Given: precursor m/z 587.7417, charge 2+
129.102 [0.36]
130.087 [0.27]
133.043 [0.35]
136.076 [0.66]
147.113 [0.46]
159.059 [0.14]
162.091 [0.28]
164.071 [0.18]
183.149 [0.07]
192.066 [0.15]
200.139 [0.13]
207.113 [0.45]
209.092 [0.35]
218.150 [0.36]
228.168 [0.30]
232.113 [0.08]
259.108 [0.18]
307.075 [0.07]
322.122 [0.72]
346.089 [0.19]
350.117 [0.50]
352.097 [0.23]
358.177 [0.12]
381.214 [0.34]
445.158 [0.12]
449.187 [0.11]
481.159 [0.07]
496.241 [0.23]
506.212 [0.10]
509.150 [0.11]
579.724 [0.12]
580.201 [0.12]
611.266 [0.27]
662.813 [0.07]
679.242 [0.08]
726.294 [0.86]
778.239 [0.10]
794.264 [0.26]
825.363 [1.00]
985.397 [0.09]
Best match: (+26)-YC(cam)VDDDYAK (confidence 90%)
Modifications: an acetaldehyde adduct on the N-terminus and carbamidomethylation on C2; Calculated monoisotopic mass: 1173.4648 Da; Precursor mass error: +3.4 ppm; Explained intensity: 73%; Bond coverage: 8 of 8; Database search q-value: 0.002; Precursor neutral mass: 1173.469 Da
Fragment assignments: y1 = 147.113 | y2 = 218.150 | y3 = 381.214 | y4 = 496.241 | y5 = 611.266 | y6 = 726.294 | y7 = 825.363 | y8 = 985.397 | b2 = 350.117 | b3 = 449.187 | b5 = 679.242 | b6 = 794.264 | y1-H2O = 129.102 | y1-NH3 = 130.087 | y2-H2O = 200.139 | a1 = 162.091 | a2 = 322.122 | int. DDD = 346.089 | int. VDDD = 445.158 | int. DDDY = 509.150 | immonium C(cam) = 133.043 | immonium Y = 136.076

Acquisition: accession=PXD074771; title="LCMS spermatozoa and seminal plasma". The analysed material came from Equus caballus. Paired proteomic comparison of seminal plasma and spermatozoa fractions obtained from the same ejaculates of adult stallions. The aim is to compare abundance-based functional specialization between the two semen compartments. Recorded for this sample: material: seminal plasma. The peptides come from proteins digested with trypsin. Spectra were acquired by HCD fragmentation; the instrument was Q Exactive HF.